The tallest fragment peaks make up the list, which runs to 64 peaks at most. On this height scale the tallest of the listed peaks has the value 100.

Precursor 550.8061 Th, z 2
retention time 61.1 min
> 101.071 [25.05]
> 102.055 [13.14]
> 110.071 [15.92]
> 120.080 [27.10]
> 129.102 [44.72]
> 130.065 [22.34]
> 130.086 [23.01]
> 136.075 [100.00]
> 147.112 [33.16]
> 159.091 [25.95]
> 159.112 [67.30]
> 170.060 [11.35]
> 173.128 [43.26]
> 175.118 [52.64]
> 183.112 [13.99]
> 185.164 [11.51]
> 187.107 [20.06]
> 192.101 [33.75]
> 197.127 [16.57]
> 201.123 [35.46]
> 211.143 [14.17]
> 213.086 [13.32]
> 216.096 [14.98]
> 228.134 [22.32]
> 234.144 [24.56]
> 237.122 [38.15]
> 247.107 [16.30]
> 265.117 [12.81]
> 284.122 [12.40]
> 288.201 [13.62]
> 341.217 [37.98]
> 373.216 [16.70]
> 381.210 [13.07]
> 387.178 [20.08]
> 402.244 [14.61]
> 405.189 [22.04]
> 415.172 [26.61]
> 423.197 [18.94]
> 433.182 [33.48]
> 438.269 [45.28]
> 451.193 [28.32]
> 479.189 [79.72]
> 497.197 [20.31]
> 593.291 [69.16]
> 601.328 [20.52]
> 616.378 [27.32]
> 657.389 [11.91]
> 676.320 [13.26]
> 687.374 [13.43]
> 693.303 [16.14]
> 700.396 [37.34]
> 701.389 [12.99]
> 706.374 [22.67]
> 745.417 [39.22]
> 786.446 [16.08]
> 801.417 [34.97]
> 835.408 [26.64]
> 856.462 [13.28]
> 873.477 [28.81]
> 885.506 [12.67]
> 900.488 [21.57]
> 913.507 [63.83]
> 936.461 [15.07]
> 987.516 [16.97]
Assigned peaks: 101.071: imm Q, 102.055: imm E, 175.118: y1, 228.134: b2, 288.201: y2, 373.216: y6++, 402.244: y3, 616.378: y5, 745.417: y6, 856.462: y7-NH3, 873.477: y7, 987.516: y8
Match: INQETLNLR
Assignment confidence: fairly confident
Chemical formula: C46H81N15O16; Calculated monoisotopic mass: 1099.5986 Da; Explained intensity: 16%; Precursor neutral mass: 1099.598 Da

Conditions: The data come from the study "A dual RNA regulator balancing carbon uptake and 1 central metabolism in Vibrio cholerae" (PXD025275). The sample was obtained from Vibrio cholerae O1 biovar El Tor str. N16961. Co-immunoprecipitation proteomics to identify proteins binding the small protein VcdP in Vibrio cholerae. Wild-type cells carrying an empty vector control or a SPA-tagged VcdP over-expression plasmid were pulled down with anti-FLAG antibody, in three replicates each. Experimental condition: material: cell lysate immunoprecipitate; genotype: wild type with empty vector control; treatment: anti-FLAG pull-down; medium: LB; time: mid-log phase. Proteolysis: trypsin. Fragment spectra were generated by HCD and measured on Q Exactive Plus.